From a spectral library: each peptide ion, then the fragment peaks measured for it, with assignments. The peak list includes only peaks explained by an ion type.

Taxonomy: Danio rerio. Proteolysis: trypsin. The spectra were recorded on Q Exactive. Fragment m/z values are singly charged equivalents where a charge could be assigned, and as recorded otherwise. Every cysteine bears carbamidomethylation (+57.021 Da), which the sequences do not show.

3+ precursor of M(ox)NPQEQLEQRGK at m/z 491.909
	101.0711 [117] [Q immonium]
	102.0553 [208] [E immonium]
	129.1021 [435] [y1-H2O]
	130.0859 [203] [y1-NH3]
	147.1126 [311] [y1]
	198.0879 [51] [b2-CH4SO]
	245.0584 [40] [b2-NH3]
	262.0850 [156] [b2]
	355.1612 [69] [internal-PQE]
	365.7147 [65] [y6++]
	488.2929 [130] [y4]
	549.7844 [50] [y9-NH3++]
	617.3325 [168] [y5]
	730.4213 [109] [y6]
	987.5065 [108] [y8]
	1212.6285 [999] [y10]
Estimated confidence: confident

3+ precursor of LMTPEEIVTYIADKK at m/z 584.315
	102.0554 [123] [E immonium]
	104.0533 [76] [M immonium]
	129.1022 [401] [y1-H2O]
	130.0864 [108] [y1-NH3]
	136.0757 [465] [Y immonium]
	147.1129 [235] [y1]
	171.1128 [99] [internal-TP-CO]
	173.1286 [140] [internal-VT-CO]
	183.1132 [43] [internal-VT-H2O]
	199.1075 [306] [internal-TP]
	201.1232 [108] [internal-VT]
	205.1000 [49] [internal-MT-CO]
	217.1369 [999] [a2]
	227.1022 [298] [internal-PE]
	233.0960 [77] [internal-MT]
	237.1239 [114] [internal-TY-CO]
	244.1300 [103] [internal-DK]
	245.1315 [447] [b2]
	265.1173 [120] [internal-TY]
	275.2078 [372] [y2]
	277.1531 [42] [internal-YI]
	346.1785 [88] [b3]
	356.1450 [349] [internal-PEE]
	390.2345 [106] [y3]
	457.1921 [157] [internal-TPEE]
	461.2708 [271] [y4]
	568.2967 [72] [internal-PEEIV]
	574.3569 [250] [y5]
	669.3405 [56] [internal-PEEIVT]
	683.3057 [77] [b6-H2O]
	701.3160 [43] [b6]
	737.4197 [241] [y6]
	796.3849 [150] [b7-H2O]
	814.3962 [45] [b7]
	838.4653 [634] [y7]
	937.5331 [446] [y8]
	1050.6177 [147] [y9]
	1179.6676 [116] [y10]
	1308.7089 [135] [y11]
	1405.7554 [707] [y12]
	1506.8038 [429] [y13]
Estimated confidence: confident

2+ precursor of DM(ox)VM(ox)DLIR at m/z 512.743
	175.1190 [713] [y1]
	199.0712 [403] [b2-CH4SO]
	263.0695 [867] [b2]
	288.2031 [186] [y2]
	298.1392 [87] [b3-CH4SO]
	362.1381 [109] [b3]
	401.2869 [297] [y3]
	480.7426 [197] [parent-CH4SO++]
	516.3133 [435] [y4]
	599.3492 [632] [y5-CH4SO]
	663.3480 [636] [y5]
	698.4190 [999] [y6-CH4SO]
	762.4162 [681] [y6]
Estimated confidence: confident

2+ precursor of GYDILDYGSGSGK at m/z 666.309
	129.1023 [380] [y1-H2O]
	130.0866 [193] [y1-NH3]
	136.0757 [897] [Y immonium]
	147.1129 [299] [y1]
	186.1234 [92] [y2-H2O]
	187.1078 [75] [y2-NH3]
	193.0968 [900] [a2]
	201.1233 [808] [internal-DI-CO]
	204.1340 [237] [y2]
	221.0917 [490] [b2]
	229.1180 [232] [internal-DI]
	279.0973 [111] [internal-YD]
	291.1659 [95] [y3]
	336.1188 [999] [b3]
	348.1883 [169] [y4]
	421.2064 [129] [a4]
	435.2173 [105] [y5]
	449.2017 [154] [b4]
	492.2397 [330] [y6]
	655.3032 [468] [y7]
	770.3287 [684] [y8]
	883.4137 [777] [y9]
	1111.5342 [164] [y11]
Estimated confidence: confident